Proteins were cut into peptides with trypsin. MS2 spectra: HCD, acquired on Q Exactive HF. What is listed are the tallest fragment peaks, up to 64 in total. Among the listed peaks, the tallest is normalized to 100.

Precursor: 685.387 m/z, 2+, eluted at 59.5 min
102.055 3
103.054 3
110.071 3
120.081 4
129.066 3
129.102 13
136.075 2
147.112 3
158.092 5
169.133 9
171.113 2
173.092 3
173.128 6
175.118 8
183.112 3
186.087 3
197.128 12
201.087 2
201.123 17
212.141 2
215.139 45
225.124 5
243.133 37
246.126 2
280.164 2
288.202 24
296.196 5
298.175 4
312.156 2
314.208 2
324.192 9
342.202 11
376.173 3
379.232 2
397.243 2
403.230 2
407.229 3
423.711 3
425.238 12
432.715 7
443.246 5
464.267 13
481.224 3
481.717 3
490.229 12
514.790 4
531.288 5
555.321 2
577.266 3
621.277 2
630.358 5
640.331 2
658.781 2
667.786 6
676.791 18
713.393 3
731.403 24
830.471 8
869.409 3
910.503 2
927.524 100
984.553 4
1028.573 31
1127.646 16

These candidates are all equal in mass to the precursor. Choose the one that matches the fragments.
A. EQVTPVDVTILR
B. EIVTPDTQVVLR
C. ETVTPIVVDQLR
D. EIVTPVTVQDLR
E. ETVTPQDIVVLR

The answer is EIVTPVTVQDLR, option D.

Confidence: 99%
Fragment annotation:
m/z 102.055: a1
m/z 158.092: y1-NH3
m/z 169.133: internal PV-CO
m/z 173.128: internal VT-CO
m/z 175.118: y1
m/z 183.112: internal VT-H2O
m/z 197.128: internal PV
m/z 201.123: internal VT
m/z 215.139: a2
m/z 225.124: b2-H2O
m/z 243.133: b2
m/z 280.164: internal VTP-H2O
m/z 288.202: y2
m/z 298.175: internal VTP
m/z 314.208: a3
m/z 324.192: b3-H2O
m/z 342.202: b3
m/z 397.243: internal VTPV
m/z 403.230: y3
m/z 407.229: y7-NH3^2+
m/z 425.238: b4-H2O
m/z 443.246: b4
m/z 464.267: y8^2+
m/z 514.790: y9^2+
m/z 531.288: y4
m/z 555.321: y10-H2O^2+
m/z 630.358: y5
m/z 640.331: internal PVTVQD
m/z 713.393: y6-H2O
m/z 731.403: y6
m/z 830.471: y7
m/z 910.503: y8-NH3
m/z 927.524: y8
m/z 1028.573: y9
m/z 1127.646: y10